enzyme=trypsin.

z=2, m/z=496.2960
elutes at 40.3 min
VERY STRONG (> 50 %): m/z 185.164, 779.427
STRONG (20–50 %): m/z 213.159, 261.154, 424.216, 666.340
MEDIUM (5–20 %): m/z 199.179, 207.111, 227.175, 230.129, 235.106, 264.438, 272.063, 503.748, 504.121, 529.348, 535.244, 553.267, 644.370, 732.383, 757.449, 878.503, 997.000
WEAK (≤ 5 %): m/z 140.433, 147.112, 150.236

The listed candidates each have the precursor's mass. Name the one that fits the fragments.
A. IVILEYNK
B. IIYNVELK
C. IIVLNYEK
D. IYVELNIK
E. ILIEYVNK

A
Number of matched b and y ions: 8 for A, 4 for B, 5 for C, 3 for D and 4 for E.

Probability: 99%
Explained peaks: 147.112 [y1], 185.164 [a2], 199.179 [int. IL-CO], 213.159 [b2], 227.175 [int. IL], 261.154 [y2], 424.216 [y3], 535.244 [y4-H2O], 553.267 [y4], 666.340 [y5], 779.427 [y6], 878.503 [y7]